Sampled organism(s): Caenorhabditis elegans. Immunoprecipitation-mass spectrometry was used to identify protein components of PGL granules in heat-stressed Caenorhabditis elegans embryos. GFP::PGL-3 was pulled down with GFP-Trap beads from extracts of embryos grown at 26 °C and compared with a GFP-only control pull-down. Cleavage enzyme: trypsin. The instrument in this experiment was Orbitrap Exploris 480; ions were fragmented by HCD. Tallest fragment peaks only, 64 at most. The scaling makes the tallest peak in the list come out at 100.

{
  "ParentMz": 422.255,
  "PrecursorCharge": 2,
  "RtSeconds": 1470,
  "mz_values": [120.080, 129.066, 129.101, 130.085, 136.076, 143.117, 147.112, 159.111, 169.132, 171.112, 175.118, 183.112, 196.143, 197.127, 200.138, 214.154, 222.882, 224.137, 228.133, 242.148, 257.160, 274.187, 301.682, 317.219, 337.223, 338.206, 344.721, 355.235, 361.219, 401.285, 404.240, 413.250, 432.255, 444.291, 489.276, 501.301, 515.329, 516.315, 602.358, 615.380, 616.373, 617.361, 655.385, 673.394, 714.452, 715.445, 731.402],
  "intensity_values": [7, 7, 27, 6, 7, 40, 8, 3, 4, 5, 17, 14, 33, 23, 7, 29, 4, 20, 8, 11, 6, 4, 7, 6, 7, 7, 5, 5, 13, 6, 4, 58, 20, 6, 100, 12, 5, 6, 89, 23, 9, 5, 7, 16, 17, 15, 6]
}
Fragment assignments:
175.12: y1 +R
274.19: y2 +V
361.22: y3 +S
432.26: y4 +A
489.28: y5 +G
602.36: y6 +L
301.68: y6^2+
715.45: y7 +L
242.15: b2 +QL
355.24: b3 +L
257.16: y2-NH3
224.14: b2-H2O
337.22: b3-H2O
338.21: b3-NH3
214.15: a2
413.25: parent-H2O^2+
129.07: internal-GA
143.12: internal-LG-CO
171.11: internal-LG
Assignment: QLLGASVR
Probability correct: 0.99
Alternatives: none
Mods: none
Formula: C36H66N12O11
Share of listed intensity explained: 62%
Source protein: Small ribosomal subunit protein uS2m (mrps-2, O17004)
Position in protein: 174-181
Taxon: Caenorhabditis elegans
Precursor neutral mass: 842.495 Da